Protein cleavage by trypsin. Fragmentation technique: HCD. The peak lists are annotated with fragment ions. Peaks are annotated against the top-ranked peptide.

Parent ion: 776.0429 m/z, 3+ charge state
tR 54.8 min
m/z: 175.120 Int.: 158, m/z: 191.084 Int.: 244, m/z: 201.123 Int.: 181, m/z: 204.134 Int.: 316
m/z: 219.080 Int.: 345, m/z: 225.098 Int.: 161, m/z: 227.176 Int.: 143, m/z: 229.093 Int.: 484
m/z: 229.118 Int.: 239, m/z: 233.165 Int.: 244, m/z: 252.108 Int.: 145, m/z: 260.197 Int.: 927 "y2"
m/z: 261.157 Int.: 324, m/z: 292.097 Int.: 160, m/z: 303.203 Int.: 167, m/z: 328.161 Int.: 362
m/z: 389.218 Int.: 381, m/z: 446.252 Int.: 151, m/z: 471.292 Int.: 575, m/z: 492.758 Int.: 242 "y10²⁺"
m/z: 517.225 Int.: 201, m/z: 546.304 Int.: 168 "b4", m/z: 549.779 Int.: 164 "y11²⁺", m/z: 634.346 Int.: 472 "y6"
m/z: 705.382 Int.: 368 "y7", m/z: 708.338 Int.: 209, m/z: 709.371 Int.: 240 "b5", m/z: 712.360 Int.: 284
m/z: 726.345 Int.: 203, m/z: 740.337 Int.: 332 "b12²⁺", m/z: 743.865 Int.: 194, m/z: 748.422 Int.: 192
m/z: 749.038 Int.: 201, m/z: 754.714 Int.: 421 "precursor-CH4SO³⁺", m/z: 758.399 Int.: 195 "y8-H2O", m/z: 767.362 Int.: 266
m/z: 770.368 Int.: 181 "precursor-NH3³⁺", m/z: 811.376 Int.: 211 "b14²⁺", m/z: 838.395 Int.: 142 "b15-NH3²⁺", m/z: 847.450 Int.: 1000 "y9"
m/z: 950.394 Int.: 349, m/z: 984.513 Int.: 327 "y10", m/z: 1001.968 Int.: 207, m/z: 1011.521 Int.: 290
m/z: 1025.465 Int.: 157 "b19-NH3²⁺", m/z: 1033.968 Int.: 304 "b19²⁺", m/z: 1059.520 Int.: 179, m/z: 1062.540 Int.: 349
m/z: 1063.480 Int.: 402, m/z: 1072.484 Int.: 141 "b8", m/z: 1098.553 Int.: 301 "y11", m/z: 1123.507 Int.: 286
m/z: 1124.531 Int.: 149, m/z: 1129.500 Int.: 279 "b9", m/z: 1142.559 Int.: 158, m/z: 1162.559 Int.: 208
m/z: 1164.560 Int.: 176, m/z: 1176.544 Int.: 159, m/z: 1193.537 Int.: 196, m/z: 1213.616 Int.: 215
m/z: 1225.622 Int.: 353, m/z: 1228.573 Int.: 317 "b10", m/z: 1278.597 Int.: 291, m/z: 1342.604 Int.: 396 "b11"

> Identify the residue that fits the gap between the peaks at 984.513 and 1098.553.
A gap of 114.040 fits asparagine (N), residue mass 114.043.

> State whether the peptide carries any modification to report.
Yes. Modification list: oxidation on M7.

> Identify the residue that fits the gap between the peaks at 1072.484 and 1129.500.
Difference 57.016, in line with glycine (G) (residue mass 57.021).

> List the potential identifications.
  ERFLYSM[+15.9949]EGVNHAAATSGEIK (prob. 99%)

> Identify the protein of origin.
Ribulose bisphosphate carboxylase large chain (rbcL, G9FID8, Phaeocystis antarctica), residues 220 to 240 (other genes whose proteins hold it: 1).

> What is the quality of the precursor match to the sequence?
Theoretical m/z 776.0426; mass error +0.4 ppm.

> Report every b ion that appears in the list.
b4, b5, b8, b9, b10, b11, b12, b14 and b19.

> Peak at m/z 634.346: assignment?
m/z 634.346, ion y6, the last 6 residues (TSGEIK), charge 1+.